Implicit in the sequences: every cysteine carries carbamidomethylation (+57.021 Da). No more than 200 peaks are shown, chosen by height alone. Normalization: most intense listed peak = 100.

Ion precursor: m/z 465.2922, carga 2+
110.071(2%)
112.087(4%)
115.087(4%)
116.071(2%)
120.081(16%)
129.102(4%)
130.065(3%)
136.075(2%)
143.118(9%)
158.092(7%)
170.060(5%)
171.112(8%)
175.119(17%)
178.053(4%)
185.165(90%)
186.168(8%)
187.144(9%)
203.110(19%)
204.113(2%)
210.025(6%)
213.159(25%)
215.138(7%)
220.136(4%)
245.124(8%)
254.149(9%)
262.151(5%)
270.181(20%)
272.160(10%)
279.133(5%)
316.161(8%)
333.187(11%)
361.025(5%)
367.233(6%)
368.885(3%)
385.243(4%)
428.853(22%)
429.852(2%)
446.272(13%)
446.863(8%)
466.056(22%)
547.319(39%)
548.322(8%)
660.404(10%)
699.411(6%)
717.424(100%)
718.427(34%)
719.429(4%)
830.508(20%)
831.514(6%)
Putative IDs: {"VLGLTLASR": "99%"}
Theoretical neutral mass: 928.5706 Da
Matched intensity: 77%
Protein's organism: Rattus norvegicus
Order taken from the database: none
Fragment assignments: 717.424 y7, 185.165 a2, 547.319 y5, 718.427 y7 13C, 213.159 b2, 270.181 b3, 830.508 y8, 175.119 y1, 446.272 y4, 333.187 y3, 660.404 y6, 272.160 internal GLT, 143.118 internal LG-CO, 254.149 internal GLT-H2O, 187.144 internal LT-CO, 186.168 a2 13C, 316.161 y3-NH3, 245.124 y2-NH3, 548.322 y5 13C, 171.112 internal LG, 215.138 internal LT, 158.092 y1-NH3, 831.514 y8 13C, 699.411 y7-H2O, 262.151 y2, 719.429 y7 13C2, 385.243 internal LGLT, 112.087 imm. R-NH3

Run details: The sample is from Rattus norvegicus. Experimental condition: method: nanoLC-MS/MS, data-dependent acquisition, label-free. enzyme=trypsin.